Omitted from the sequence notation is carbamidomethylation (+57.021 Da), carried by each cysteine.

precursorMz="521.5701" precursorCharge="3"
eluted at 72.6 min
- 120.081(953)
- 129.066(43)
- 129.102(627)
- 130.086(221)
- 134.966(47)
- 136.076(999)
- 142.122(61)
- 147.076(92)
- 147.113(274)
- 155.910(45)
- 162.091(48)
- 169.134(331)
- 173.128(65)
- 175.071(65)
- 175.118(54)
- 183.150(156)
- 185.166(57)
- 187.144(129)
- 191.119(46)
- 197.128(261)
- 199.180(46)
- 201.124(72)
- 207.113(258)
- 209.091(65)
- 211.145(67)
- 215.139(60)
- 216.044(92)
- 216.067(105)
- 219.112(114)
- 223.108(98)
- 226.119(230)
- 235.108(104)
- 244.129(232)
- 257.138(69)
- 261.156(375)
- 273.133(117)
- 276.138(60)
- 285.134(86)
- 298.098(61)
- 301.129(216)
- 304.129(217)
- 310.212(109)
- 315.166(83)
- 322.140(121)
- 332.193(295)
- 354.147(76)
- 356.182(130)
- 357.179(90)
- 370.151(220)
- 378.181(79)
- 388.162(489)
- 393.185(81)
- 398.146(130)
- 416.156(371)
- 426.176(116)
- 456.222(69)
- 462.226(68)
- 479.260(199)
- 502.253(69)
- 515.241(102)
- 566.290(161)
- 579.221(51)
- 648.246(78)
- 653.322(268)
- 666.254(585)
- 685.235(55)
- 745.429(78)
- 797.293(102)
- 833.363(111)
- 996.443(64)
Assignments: 136.08 (imm. Y), 120.08 (imm. F), 129.10 (y1-H2O), 666.25 (b5), 388.16 (b3), 261.16 (y2), 416.16 (internal HYD), 332.19 (y3), 147.11 (y1), 653.32 (y6), 207.11 (internal SF-CO), 244.13 (y2-NH3), 130.09 (y1-NH3), 370.15 (b3-H2O), 304.13 (internal SSF-H2O), 301.13 (internal YH), 479.26 (y4), 566.29 (y5), 322.14 (internal SSF), 273.13 (internal YH-CO), 219.11 (internal FA), 235.11 (internal SF), 797.29 (b6), 223.11 (a2), 147.08 (internal SS-CO), 315.17 (y3-NH3), 648.25 (b5-H2O), 201.12 (internal LS), 175.07 (internal SS), 173.13 (internal LS-CO), 579.22 (internal YHYD), 191.12 (internal FA-CO)
Shortlist:
1) SYHYDMLSSFANK - 0.99
PTMs: none
Molecular formula: C70H99N17O22S
Calculated mass: 1561.6871 Da
Explained intensity: 69%
Backbone bonds with an ion: 9 of 12
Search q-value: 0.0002
Protein: Universal stress protein (uspG1, B4EX84)
Location: 52-64
Measured neutral mass: 1561.688 Da
Termini: one end was not made by the enzyme
Residues whose order the peaks leave open: S1-H3, Y4-D5

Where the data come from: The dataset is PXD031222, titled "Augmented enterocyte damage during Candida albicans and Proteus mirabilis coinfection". Species listed for the study: Candida albicans and Proteus mirabilis HI4320. Digestion protease: trypsin. The peptides were measured on Q Exactive HF.